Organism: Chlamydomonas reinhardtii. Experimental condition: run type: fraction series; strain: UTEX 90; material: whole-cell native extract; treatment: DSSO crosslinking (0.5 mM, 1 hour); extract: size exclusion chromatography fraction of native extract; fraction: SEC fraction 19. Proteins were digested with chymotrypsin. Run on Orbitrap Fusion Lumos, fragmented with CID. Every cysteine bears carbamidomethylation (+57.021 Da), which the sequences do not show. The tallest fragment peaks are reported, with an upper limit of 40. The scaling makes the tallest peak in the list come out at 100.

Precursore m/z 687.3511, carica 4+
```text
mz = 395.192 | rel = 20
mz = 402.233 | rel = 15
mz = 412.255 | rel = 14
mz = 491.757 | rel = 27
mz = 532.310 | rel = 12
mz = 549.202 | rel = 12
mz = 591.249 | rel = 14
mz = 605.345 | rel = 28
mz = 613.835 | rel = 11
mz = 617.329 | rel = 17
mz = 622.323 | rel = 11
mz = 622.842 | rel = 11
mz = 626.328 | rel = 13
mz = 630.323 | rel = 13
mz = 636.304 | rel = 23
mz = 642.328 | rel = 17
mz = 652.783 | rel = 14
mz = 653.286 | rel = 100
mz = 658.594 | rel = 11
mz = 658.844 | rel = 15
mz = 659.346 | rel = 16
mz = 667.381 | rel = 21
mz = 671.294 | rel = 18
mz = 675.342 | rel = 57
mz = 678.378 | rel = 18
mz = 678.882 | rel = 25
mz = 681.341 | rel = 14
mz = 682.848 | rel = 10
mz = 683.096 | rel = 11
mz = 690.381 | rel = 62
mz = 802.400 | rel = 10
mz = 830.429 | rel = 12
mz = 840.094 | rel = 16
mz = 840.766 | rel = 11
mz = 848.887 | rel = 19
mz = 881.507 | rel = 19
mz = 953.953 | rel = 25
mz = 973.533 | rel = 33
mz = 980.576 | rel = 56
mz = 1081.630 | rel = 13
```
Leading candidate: DLLNKQKPIWMRNPDEVTKEEY
Confidence: 0.60
Lower-ranked matches: -
Measured neutral mass: 2745.375 Da
Fragment annotation: 617.329 (b15³⁺), 630.323 (y20⁴⁺), 636.304 (y15³⁺), 658.594 (y21⁴⁺), 658.844 (y21⁴⁺+i), 682.848 (p-H2O⁴⁺), 683.096 (p-NH3⁴⁺), 802.400 (y19³⁺), 840.094 (y20³⁺), 848.887 (y13²⁺), 953.953 (y15²⁺)